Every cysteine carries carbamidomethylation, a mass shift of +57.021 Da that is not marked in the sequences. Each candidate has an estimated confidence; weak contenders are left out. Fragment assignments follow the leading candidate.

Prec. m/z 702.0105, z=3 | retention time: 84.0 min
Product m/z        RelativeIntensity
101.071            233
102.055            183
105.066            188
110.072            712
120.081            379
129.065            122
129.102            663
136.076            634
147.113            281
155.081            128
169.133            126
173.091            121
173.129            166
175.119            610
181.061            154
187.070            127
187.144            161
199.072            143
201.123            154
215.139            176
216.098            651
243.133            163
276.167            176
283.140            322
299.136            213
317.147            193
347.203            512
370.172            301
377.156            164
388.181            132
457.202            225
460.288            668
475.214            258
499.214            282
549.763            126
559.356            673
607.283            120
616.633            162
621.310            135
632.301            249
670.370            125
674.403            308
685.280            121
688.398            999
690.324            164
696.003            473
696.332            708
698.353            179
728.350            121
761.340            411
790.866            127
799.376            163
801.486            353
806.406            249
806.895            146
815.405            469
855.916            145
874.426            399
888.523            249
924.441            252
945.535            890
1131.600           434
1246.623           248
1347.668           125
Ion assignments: 175.119 -> y1, 276.167 -> y2, 347.203 -> y3, 460.288 -> y4, 559.356 -> y5, 688.398 -> y6, 801.486 -> y7, 888.523 -> y8, 945.535 -> y9, 1131.600 -> y11, 1246.623 -> y12, 1347.668 -> y13, 815.405 -> y16++, 216.098 -> b2, 317.147 -> b3, 388.181 -> b4, 475.214 -> b5, 806.406 -> y16-H2O++, 806.895 -> y16-NH3++, 199.072 -> b2-NH3, 299.136 -> b3-H2O, 370.172 -> b4-H2O, 457.202 -> b5-H2O, 696.003 -> parent-H2O+++, 696.332 -> parent-NH3+++, 155.081 -> internal-PG, 173.091 -> internal-TA, 173.129 -> internal-SL-CO, 187.070 -> internal-GE, 201.123 -> internal-SL, 215.139 -> internal-LE-CO, 243.133 -> internal-LE, 283.140 -> internal-PGQ, 499.214 -> internal-PGQTN(deam), 101.071 -> Imm-Q, 102.055 -> Imm-E
Proposed peptide: SQTASPGQTN(deam)GEGSLEVLATR
Assignment confidence: 98%
Mass error: +0.8 ppm; Explained intensity: 64%; Cleavages seen: 16 of 20; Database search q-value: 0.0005; From protein: PDZ and LIM domain protein 2 (Pdlim2, Q8R1G6); Residues: 83-103; Measured neutral mass: 2103.010 Da

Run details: The material is from Mus musculus. The sample: genotype: wild type; material: lung; extract: integral membrane fraction (carbonate-extracted); time: adult. Protease: trypsin.